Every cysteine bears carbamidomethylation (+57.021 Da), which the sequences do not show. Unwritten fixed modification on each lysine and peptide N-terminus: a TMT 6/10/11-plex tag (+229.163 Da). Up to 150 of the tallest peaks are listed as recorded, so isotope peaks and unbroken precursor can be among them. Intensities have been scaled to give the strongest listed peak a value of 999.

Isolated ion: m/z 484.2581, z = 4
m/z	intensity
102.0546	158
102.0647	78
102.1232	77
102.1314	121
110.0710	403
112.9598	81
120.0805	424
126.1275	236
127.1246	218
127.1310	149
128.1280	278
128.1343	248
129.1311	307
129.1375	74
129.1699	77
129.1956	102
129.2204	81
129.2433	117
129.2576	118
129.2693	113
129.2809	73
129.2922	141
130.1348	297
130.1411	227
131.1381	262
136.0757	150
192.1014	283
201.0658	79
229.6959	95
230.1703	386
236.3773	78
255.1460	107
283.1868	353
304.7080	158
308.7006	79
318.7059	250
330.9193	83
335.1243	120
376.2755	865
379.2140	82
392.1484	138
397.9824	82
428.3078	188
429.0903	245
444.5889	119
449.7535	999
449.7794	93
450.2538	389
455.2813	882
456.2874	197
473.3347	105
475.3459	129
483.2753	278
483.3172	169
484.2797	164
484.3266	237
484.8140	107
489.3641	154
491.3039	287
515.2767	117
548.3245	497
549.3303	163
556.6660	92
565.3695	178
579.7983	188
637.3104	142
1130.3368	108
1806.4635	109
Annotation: b6 2+ 449.7535, y1 376.2755, y3 548.3245, imm. F 120.0805, imm. H 110.0710, b6 2+ iso1 450.2538, tag ion 230.1703, b3 2+ 283.1868, tag reporter 129.1311, tag reporter 130.1348, y2 491.3039, tag reporter 128.1280, tag reporter 131.1381, b4 2+ 318.7059, tag reporter 128.1343, tag reporter 126.1275, tag reporter 130.1411, tag reporter 127.1246, b2 428.3078, b8 2+ 579.7983, b3 565.3695, y3 iso1 549.3303, imm. E 102.0546, tag reporter 127.1310, b9 2+ 637.3104, b7 2+ 515.2767, tag reporter 129.1375
Suggested sequence: VVHAFDMEDLGDK (99%)
Modifications: only the fixed ones | Calculated mass: 1933.0021 Da | Explained intensity: 58% | Bonds covered: 10 of 12 | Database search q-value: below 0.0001 | Source protein: CDGSH iron-sulfur domain-containing protein 1 (Cisd1, B0K020)

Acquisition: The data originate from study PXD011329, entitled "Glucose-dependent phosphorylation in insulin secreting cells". The sample originates from Rattus norvegicus. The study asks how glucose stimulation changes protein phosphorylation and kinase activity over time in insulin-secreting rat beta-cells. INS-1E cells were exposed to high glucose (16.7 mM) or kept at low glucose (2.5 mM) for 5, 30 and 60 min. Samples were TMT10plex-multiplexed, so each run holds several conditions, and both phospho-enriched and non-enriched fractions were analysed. Digestion of the proteins employed trypsin. MS instrument: LTQ Orbitrap Elite.